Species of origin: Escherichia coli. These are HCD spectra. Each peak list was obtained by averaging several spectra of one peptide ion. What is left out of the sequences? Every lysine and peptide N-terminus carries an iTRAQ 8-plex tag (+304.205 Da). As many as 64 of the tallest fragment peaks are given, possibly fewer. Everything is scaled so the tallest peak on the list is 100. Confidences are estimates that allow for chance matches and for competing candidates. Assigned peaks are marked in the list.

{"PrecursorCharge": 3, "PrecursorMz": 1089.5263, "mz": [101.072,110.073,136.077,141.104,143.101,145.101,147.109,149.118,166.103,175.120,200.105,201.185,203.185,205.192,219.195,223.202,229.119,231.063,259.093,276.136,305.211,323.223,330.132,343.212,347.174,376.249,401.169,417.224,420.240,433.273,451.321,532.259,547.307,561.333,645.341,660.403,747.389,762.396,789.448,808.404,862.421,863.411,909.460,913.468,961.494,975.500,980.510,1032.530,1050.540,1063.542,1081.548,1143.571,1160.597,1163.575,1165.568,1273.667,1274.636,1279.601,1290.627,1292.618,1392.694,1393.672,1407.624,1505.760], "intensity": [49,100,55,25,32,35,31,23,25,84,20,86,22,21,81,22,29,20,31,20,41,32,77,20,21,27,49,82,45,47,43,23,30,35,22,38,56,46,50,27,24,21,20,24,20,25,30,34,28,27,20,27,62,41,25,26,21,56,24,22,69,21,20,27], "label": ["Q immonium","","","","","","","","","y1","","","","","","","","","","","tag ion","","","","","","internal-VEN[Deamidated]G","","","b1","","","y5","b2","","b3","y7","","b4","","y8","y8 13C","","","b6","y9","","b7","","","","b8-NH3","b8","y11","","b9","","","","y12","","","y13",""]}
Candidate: QQVEN[Deamidated]GAQIIDINMDEGMLDAEAAMVR
Confidence: 0.99
Modifications: deamidation on N5
Intensity explained: 34%
Bonds covered: 16 of 26
Taxon: Escherichia coli